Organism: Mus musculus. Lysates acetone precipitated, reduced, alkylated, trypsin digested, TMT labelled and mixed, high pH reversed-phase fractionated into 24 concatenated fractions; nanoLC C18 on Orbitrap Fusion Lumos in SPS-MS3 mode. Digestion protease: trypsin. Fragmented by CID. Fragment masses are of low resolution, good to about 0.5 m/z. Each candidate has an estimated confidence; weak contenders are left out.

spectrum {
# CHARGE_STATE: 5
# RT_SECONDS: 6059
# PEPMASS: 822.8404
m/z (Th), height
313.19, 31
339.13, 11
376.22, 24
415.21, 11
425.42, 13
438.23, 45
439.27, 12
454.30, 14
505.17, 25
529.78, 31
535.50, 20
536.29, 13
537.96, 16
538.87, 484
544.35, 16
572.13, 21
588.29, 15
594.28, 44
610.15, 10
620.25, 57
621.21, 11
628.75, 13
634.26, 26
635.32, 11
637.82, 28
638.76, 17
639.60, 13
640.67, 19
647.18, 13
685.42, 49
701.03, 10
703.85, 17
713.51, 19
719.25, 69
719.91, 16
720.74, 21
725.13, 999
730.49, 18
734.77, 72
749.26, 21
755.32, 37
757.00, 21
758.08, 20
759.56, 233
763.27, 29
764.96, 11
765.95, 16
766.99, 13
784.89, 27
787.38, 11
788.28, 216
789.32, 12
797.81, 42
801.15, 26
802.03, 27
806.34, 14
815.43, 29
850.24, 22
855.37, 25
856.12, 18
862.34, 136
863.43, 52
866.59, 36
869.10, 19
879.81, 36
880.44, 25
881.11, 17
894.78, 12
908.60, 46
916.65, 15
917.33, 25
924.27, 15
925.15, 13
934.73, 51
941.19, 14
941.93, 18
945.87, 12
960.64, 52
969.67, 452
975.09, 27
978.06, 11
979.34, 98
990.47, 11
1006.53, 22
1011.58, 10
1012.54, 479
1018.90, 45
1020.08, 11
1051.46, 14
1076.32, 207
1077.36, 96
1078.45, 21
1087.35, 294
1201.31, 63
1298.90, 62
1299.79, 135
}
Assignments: {"y1": 376.22, "y2": 505.17, "y7(2+)": 538.87, "y3": 620.25, "y3 13C": 621.21, "y4": 749.26, "y5": 850.24, "y13(2+)": 855.37, "y15(2+)": 969.67, "y6": 979.34, "y7": 1076.32, "y7 13C": 1077.36, "b16(2+)": 1087.35, "b18(2+)": 1201.31}
Proposed sequence: (+229.16)-AASAFFTYVSLNQEGK(+229.16)PMPVPQLVPETEDEK(+229.16)
How sure: high
Formula: C178[13C]12H296N39[15N]3O56S
Matched intensity: 32%
Cleavages seen: 9 of 30
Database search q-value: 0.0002
Protein match: Cytosolic acyl coenzyme A thioester hydrolase (Acot7, Q91V12)
Location: 326-356
Measured neutral mass: 4109.166 Da